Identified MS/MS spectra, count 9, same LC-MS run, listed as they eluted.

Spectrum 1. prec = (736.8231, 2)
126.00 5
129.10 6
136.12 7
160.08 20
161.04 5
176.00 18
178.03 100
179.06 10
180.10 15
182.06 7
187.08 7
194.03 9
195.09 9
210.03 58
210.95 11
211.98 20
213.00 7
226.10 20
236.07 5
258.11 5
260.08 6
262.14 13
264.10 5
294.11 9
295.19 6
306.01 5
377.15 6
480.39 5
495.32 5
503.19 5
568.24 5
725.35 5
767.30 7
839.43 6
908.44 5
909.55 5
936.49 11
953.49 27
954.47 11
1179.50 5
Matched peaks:
| m/z | ion |
|---|---|
| 136.12 | imm. Y |
| 182.06 | y1 |
| 187.08 | b2 |
| 226.10 | b3-H2O |
| 295.19 | y2 |
| 503.19 | y4-NH3 |
| 568.24 | a6 |
| 725.35 | b7 |
| 839.43 | b9 |
| 936.49 | b10-NH3 |
| 953.49 | b10 |
| 954.47 | b10 iso1 |
Candidates:
#1 DAGSQHEGGNPQLY 90%
Chemical formula: C61H89N19O24

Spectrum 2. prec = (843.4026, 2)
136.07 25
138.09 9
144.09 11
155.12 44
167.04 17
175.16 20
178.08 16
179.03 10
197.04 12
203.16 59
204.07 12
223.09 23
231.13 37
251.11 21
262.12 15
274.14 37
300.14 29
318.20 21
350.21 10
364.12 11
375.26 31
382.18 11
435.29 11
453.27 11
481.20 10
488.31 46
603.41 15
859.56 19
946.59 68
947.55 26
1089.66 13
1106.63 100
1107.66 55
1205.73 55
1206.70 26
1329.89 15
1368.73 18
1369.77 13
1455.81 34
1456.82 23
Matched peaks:
| m/z | ion |
|---|---|
| 136.07 | imm. Y |
| 175.16 | y1 |
| 203.16 | a2 |
| 231.13 | b2 |
| 262.12 | y2 |
| 300.14 | b3-H2O |
| 318.20 | b3 |
| 375.26 | y3 |
| 453.27 | a4 |
| 481.20 | b4 |
| 488.31 | y4 |
| 603.41 | y5 |
| 859.56 | y7 |
| 946.59 | y8 |
| 947.55 | y8 iso1 |
| 1089.66 | y9-NH3 |
| 1106.63 | y9 |
| 1107.66 | y9 iso1 |
| 1205.73 | y10 |
| 1206.70 | y10 iso1 |
| 1368.73 | y11 |
| 1369.77 | y11 iso1 |
| 1455.81 | y12 |
| 1456.82 | y12 iso1 |
Candidates:
#1 VMSYVC(+57.02)SQQDILSR 99%
Chemical formula: C70H116N20O24S2

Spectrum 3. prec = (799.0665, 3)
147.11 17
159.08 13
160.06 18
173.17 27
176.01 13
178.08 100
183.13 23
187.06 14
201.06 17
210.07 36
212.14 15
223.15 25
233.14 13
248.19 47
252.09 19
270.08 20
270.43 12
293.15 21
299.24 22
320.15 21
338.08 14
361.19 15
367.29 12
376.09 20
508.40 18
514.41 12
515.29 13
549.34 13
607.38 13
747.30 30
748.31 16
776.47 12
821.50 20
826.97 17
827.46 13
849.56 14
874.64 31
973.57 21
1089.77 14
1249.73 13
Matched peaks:
| m/z | ion |
|---|---|
| 147.11 | y1 |
| 173.17 | a2 |
| 183.13 | b2-H2O |
| 201.06 | b2 |
| 248.19 | y2 |
| 270.08 | b3-H2O |
| 361.19 | y3 |
| 508.40 | y4 |
| 607.38 | y5 |
| 776.47 | y14^2+ |
| 826.97 | y15^2+ |
| 874.64 | y8 |
| 1089.77 | y10 |
| 1249.73 | y11 |
Candidates:
#1 ISSYYETSSQC(+57.02)SKPGIVFITK 99%
Chemical formula: C107H167N25O35S

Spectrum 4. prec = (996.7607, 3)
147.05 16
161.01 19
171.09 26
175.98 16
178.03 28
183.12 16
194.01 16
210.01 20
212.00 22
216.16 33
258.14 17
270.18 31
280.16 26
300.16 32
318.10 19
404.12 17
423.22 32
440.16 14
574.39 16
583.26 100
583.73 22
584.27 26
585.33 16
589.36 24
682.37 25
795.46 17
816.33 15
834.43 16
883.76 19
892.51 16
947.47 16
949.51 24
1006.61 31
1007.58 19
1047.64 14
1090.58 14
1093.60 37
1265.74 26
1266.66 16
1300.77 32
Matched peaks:
| m/z | ion |
|---|---|
| 147.05 | y1 |
| 171.09 | b2-H2O |
| 216.16 | b4^2+ |
| 258.14 | y2-H2O |
| 300.16 | b3-H2O |
| 318.10 | b3 |
| 423.22 | y3 |
| 583.26 | y4 |
| 682.37 | y5 |
| 795.46 | y6 |
| 816.33 | b8-H2O |
| 834.43 | b8 |
| 892.51 | y7 |
| 947.47 | b9 |
| 949.51 | y8 |
| 1006.61 | y9 |
| 1007.58 | y9 iso1 |
| 1093.60 | y10 |
| 1265.74 | y12 |
| 1266.66 | y12 iso1 |
Candidates:
#1 STELC(+57.02)AGDLAGGTDSC(+57.02)QGDSGGPLVC(+57.02)FEK 90%
Chemical formula: C120H190N34O49S3

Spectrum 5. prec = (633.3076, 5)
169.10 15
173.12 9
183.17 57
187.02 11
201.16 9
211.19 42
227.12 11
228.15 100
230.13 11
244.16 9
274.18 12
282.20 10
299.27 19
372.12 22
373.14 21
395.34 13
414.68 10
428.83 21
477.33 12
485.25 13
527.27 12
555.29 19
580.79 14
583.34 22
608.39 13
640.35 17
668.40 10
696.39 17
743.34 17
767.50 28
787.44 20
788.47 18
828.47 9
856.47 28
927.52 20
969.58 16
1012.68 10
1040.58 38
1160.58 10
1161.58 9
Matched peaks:
| m/z | ion |
|---|---|
| 201.16 | y2-NH3 |
| 227.12 | b2-NH3 |
| 244.16 | b2 |
| 477.33 | y5 |
| 527.27 | b5 |
| 580.79 | y11^2+ |
| 608.39 | y6 |
| 640.35 | b6 |
| 787.44 | b7 |
| 1160.58 | y11 |
Candidates:
#1 KDPEGLFLQDNIVAEFSVDENGHMSATAK 90%
Chemical formula: C137H212N36O48S

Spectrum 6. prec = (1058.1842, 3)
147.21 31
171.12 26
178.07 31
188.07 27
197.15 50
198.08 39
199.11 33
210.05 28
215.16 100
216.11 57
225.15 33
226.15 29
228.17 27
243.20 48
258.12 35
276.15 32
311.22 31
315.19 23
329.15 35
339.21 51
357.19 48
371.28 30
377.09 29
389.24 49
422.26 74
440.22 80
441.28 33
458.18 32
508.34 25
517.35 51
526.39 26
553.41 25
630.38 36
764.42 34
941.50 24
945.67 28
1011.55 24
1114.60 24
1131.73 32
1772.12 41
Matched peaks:
| m/z | ion |
|---|---|
| 147.21 | y1 |
| 215.16 | a2 |
| 225.15 | b2-H2O |
| 243.20 | b2 |
| 258.12 | y2-H2O |
| 276.15 | y2 |
| 329.15 | a3 |
| 339.21 | b3-H2O |
| 357.19 | b3 |
| 371.28 | y3-H2O |
| 389.24 | y3 |
| 440.22 | b4-H2O |
| 441.28 | b4-H2O iso1 |
| 458.18 | b4 |
| 517.35 | y4 |
| 553.41 | b5-H2O |
| 630.38 | y5 |
| 941.50 | y16-H2O^2+ |
| 945.67 | y8 |
| 1114.60 | b19^2+ or y10-NH3 |
| 1131.73 | y10 |
Candidates:
#1 ELNTLC(+57.02)SELNVEPFHEEGETTILQLEK 90%
Chemical formula: C137H218N34O50S

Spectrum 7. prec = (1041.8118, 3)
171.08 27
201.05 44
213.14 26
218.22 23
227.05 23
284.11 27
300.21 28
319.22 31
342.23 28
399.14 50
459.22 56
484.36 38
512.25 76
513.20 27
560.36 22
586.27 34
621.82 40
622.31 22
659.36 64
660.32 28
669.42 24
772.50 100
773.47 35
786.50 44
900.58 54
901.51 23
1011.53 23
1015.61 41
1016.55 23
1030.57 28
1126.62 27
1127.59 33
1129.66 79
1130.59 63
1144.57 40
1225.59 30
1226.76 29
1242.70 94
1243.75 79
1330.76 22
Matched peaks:
| m/z | ion |
|---|---|
| 213.14 | b2 |
| 218.22 | y2 |
| 319.22 | y3 |
| 342.23 | b3 |
| 399.14 | b4 |
| 484.36 | a5 |
| 512.25 | b5 |
| 513.20 | b5 iso1 |
| 659.36 | b6 |
| 660.32 | b6 iso1 |
| 772.50 | b7 |
| 773.47 | b7 iso1 |
| 900.58 | b8 |
| 901.51 | b8 iso1 |
| 1015.61 | b9 |
| 1016.55 | b9 iso1 |
| 1129.66 | b10 |
| 1130.59 | b10 iso1 |
| 1225.59 | b11-NH3 |
| 1242.70 | b11 |
| 1243.75 | b11 iso1 |
Candidates:
#1 DPEGLFLQDNIVAEFSVDENGHM(+15.99)C(+57.02)ATAK 85%
Chemical formula: C133H203N35O48S2

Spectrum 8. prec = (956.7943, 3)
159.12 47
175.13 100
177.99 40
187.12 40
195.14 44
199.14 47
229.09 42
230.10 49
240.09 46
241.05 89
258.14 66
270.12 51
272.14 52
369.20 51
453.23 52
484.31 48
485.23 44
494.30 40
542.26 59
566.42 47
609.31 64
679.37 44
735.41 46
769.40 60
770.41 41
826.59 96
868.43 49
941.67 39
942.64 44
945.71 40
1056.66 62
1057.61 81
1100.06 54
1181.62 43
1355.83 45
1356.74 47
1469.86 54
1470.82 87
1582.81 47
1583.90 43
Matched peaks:
| m/z | ion |
|---|---|
| 159.12 | imm. W |
| 175.13 | y1 |
| 230.10 | a2 |
| 258.14 | b2 |
| 369.20 | b3-H2O |
| 453.23 | y3 |
| 566.42 | y4 |
| 679.37 | y5 |
| 735.41 | y12^2+ |
| 769.40 | b7-H2O |
| 826.59 | y6 |
| 868.43 | b8-H2O |
| 941.67 | y7 |
| 1056.66 | y8 |
| 1355.83 | y11 |
| 1356.74 | y11 iso1 |
| 1469.86 | y12 |
| 1582.81 | y13 |
| 1583.90 | y13 iso1 |
Candidates:
#1 QEEDGIDVWTLLNGNKDDFLIYDR 90%
Chemical formula: C127H190N32O44

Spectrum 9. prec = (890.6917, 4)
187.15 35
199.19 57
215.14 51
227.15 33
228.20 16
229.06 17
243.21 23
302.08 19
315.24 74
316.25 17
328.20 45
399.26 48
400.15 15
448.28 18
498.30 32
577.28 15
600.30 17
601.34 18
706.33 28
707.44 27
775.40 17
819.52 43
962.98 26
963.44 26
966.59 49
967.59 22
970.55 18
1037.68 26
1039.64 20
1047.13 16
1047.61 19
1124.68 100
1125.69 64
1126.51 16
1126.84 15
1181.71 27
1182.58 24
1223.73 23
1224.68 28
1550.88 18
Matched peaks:
| m/z | ion |
|---|---|
| 187.15 | a2 |
| 215.14 | b2 |
| 328.20 | b3 |
| 399.26 | b4 |
| 400.15 | b4 iso1 |
| 448.28 | y3 |
| 498.30 | b5 |
| 577.28 | y4 |
| 706.33 | y5 |
| 819.52 | y6 |
| 962.98 | y16^2+ |
| 966.59 | y7 |
| 967.59 | y7 iso1 |
| 1037.68 | y8 |
| 1047.13 | y18^2+ |
| 1124.68 | y9 |
| 1125.69 | y9 iso1 |
| 1223.73 | y10 |
Candidates:
#1 DVLAVIEKPTGSEQPAGC(+57.02)LENQVSAFLEEIC(+57.02)R 90%
Chemical formula: C152H247N41O53S2

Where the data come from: The digestion used trypsin. Fragmentation by HCD. Fragment tolerance: 0.5 m/z.